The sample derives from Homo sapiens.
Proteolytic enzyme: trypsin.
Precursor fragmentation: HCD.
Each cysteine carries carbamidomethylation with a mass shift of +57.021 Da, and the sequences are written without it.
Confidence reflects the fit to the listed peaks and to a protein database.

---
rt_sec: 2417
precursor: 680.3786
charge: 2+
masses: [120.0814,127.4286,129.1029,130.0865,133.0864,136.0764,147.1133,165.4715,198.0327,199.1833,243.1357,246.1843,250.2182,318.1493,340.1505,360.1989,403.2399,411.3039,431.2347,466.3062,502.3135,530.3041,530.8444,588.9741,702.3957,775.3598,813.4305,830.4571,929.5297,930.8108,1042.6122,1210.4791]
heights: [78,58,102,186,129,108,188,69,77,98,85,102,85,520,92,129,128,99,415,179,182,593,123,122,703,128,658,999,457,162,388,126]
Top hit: VAM[Oxidation]LVQGNWVVK
Est. probability: 99%
Theoretical neutral mass: 1358.7380 Da | Matched intensity: 76% | Cleavages seen: 6 of 11 | Source protein: DNA-directed RNA polymerase III subunit RPC5 (POLR3E, Q9NVU0) | Species: Homo sapiens | Precursor neutral mass: 1358.743 Da | Order not shown by the fragments: V1-M3, G7-V10
Fragment assignments: 830.4571 -> y7, 702.3957 -> y6, 813.4305 -> y7-NH3, 530.3041 -> b5, 318.1493 -> b3, 929.5297 -> y8, 431.2347 -> b4, 1042.6122 -> y9, 147.1133 -> y1, 130.0865 -> y1-NH3, 466.3062 -> b5-CH4SO, 360.1989 -> internal M[Oxidation]LV, 403.2399 -> a4, 129.1029 -> y1-H2O, 246.1843 -> y2